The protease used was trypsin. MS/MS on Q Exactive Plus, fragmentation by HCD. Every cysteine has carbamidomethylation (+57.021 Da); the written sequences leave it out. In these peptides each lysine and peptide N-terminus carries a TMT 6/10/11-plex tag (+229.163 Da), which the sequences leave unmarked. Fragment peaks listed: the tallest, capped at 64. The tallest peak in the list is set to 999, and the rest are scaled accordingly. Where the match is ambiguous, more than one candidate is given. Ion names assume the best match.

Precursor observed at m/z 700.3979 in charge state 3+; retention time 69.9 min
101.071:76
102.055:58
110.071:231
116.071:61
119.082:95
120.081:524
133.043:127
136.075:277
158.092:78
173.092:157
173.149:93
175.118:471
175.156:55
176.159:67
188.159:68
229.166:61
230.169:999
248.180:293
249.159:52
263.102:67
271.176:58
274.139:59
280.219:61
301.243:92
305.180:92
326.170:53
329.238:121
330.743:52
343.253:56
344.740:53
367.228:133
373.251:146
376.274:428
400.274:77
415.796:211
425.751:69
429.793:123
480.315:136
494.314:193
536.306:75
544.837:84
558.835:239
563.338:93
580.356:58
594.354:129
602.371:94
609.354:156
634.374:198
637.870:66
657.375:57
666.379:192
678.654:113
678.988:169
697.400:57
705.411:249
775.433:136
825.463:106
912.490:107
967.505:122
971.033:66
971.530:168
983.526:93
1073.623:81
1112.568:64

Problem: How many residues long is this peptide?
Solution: It contains 15 residues.

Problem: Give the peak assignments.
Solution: y1 +R (175.118) | y5 (697.400) | y7 +GA (825.463) | y8 +S (912.490) | y9 +A (983.526) | y10 +E (1112.568) | b2^2 +KT (344.740) | b3^2 +G (373.251) | b4^2 +I (429.793) | b5^2 +E (494.314) | b6^2 +E (558.835) | b7^2 +A (594.354) | b8^2 +S (637.870) | b9^2 +G (666.379) | b11^2 +AF (775.433) | y1-NH3 (158.092) | y2-NH3 (271.176) | b9-H2O^2 (657.375) | imm. E (102.055) | imm. F (120.081) | imm. Y (136.075) | tag ion (230.169)

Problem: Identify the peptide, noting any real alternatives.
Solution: KTGIEEASGAFVYLR
Match confidence: confident, 99%

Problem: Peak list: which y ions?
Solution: y1, y5, y7, y8, y9 and y10.

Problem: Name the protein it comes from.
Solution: Tyrosine-protein phosphatase non-receptor type 6 (Ptpn6, P29351), residues 196 to 210.

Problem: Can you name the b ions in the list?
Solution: b2, b3, b4, b5, b6, b7, b8, b9 and b11.

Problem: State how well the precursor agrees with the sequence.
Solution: Theoretical m/z 700.4016; mass error -5.2 ppm.